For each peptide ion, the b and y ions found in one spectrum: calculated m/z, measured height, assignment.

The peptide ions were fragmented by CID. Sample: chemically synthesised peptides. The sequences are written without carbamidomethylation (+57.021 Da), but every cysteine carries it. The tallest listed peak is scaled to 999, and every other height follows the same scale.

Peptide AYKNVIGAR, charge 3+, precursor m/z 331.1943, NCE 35
152.092 12 y(3)++
175.119 53 y(1)
182.105 1 b(3)++
208.634 54 y(4)++
235.108 24 b(2)
239.126 4 b(4)++
246.156 20 y(2)
258.169 9 y(5)++
288.661 47 b(5)++
303.178 999 y(3)
315.190 55 y(6)++
345.203 635 b(6)++
363.203 5 b(3)
373.713 15 b(7)++
379.238 84 y(7)++
409.232 25 b(8)++
416.262 74 y(4)
460.769 38 y(8)++
477.246 21 b(4)
515.330 1 y(5)
576.314 319 b(5)
629.373 3 y(6)
689.398 5 b(6)

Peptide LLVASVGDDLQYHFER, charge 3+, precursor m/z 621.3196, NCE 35
175.119 1 y(1)
226.119 1 y(3)++
227.175 90 b(2)
304.162 2 y(2)
326.244 37 b(3)
376.180 1 y(5)++
397.281 26 b(4)
440.209 3 y(6)++
451.230 4 y(3)
484.313 18 b(5)
496.751 16 y(7)++
554.265 24 y(8)++
583.381 46 b(6)
588.289 6 y(4)
611.778 36 y(9)++
640.289 320 y(10)++
640.403 320 b(7)
689.823 70 y(11)++
706.364 1 b(13)++
733.339 320 y(12)++
751.352 7 y(5)
755.430 8 b(8)
768.857 468 y(13)++
779.899 1 b(14)++
818.392 999 y(14)++
844.420 4 b(15)++
870.457 4 b(9)
874.934 37 y(15)++
879.411 3 y(6)
983.541 1 b(10)
992.495 3 y(7)
1107.522 3 y(8)
1111.599 1 b(11)
1222.549 1 y(9)
1279.570 1 y(10)

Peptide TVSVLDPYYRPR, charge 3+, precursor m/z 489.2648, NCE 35
175.119 1 y(1)
201.123 82 b(2)
272.172 1 y(2)
288.155 8 b(3)
377.703 1 y(5)++
387.224 7 b(4)
426.230 110 y(6)++
428.273 1 y(3)
483.743 32 y(7)++
500.308 1 b(5)
540.285 60 y(8)++
589.819 35 y(9)++
591.336 1 y(4)
615.335 10 b(6)
633.336 999 y(10)++
646.338 1 b(11)++
682.870 1 y(11)++
754.399 1 y(5)
851.452 1 y(6)

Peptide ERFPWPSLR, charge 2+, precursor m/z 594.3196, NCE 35
175.119 29 y(1)
286.151 121 b(2)
288.203 14 y(2)
329.687 3 y(5)++
358.679 7 b(5)++
375.235 13 y(3)
378.214 28 y(6)++
407.206 9 b(6)++
433.219 50 b(3)
450.722 4 b(7)++
451.748 22 y(7)++
472.288 234 y(4)
507.264 5 b(8)++
529.798 999 y(8)++
530.272 999 b(4)
658.367 45 y(5)
716.352 137 b(5)
755.420 362 y(6)
813.404 6 b(6)
900.436 33 b(7)
902.488 265 y(7)
1013.520 92 b(8)
1058.589 1 y(8)